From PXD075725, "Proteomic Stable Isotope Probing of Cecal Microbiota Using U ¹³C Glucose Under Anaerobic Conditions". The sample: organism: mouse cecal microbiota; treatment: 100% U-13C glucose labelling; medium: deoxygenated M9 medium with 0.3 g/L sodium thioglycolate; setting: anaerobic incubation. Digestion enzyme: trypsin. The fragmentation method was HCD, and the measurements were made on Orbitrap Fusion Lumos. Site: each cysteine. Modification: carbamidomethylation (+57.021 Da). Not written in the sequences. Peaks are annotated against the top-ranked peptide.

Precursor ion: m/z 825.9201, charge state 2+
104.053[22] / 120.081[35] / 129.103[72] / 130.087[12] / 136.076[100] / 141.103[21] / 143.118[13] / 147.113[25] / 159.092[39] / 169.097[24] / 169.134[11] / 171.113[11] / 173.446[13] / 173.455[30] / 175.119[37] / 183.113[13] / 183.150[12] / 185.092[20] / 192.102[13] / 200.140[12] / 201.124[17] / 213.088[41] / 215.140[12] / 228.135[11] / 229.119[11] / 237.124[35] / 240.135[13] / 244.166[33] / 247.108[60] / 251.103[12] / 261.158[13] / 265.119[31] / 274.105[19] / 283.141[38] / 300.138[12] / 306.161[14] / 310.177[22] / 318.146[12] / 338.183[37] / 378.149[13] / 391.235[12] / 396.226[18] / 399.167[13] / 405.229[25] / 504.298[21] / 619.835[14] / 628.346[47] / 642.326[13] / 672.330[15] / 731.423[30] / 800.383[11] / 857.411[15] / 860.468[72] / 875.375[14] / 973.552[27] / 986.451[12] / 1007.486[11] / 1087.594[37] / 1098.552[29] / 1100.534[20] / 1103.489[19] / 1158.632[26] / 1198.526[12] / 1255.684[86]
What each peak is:
mz,ion
104.053,imm. M
136.076,imm. Y
141.103,internal-PA-CO
169.097,internal-PA
175.119,y_1
200.140,internal-NI-CO
228.135,internal-NI
237.124,a_2
247.108,b_2-H2O
265.119,b_2
283.141,internal-PAN
300.138,internal-MPA
306.161,y_2
378.149,b_3-H2O
396.226,internal-PANI
405.229,y_3
504.298,y_4
619.835,y_11-NH3 2+
628.346,y_11 2+
731.423,y_6
860.468,y_7
973.552,y_8
1087.594,y_9
1158.632,y_10
1255.684,y_11
Plausible peptides:
1. YTMPANIENIVVMR [99%]
Chemical formula: C72H119N19O21S2
Calculated monoisotopic mass: 1649.8269 Da
Cleavages seen: 11 of 13
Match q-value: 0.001
Residues the ladder does not order: Y1-T2, N9-I10